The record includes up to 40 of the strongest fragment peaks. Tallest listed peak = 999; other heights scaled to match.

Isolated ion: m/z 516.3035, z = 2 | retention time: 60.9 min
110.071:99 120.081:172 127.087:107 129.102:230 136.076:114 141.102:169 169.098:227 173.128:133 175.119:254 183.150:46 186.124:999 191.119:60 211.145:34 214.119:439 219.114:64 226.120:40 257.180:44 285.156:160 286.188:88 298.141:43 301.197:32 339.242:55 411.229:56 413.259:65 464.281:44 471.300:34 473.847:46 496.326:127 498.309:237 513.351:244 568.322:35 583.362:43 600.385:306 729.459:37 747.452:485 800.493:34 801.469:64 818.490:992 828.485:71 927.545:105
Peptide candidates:
* NVAFSPLKR: 99%
PTMs: none
Molecular formula: C47H78N14O12
Monoisotopic mass: 1030.5924 Da
Precursor mass error: +0.1 ppm
Cleavages seen: 5 of 8
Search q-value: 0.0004
Protein: Dihydropyrimidine dehydrogenase [NADP(+)] (DPYD, Q12882)
Taxon: Homo sapiens
Fragment matches: y1 = 175.119; y4 = 513.351; y4(2+) = 257.180; y5 = 600.385; y6 = 747.452; y7 = 818.490; b2 = 214.119; b3 = 285.156; y2-NH3 = 286.188; y4-NH3 = 496.326; y5-NH3 = 583.362; y7-NH3 = 801.469; a2 = 186.124; internal PL-CO = 183.150; internal AF-CO = 191.119; internal PL = 211.145; internal AF = 219.114; internal PLK = 339.242; Imm-F = 120.081

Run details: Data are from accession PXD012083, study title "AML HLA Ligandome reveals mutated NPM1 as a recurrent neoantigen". The sample material stems from Homo sapiens. Sample conditions: material: peripheral blood mononuclear cells; clinical group: acute myeloid leukemia; extract: HLA-bound peptides (immunoprecipitation). Keep in mind that nobody digested this sample with a protease before measuring it. Fragmentation technique: HCD.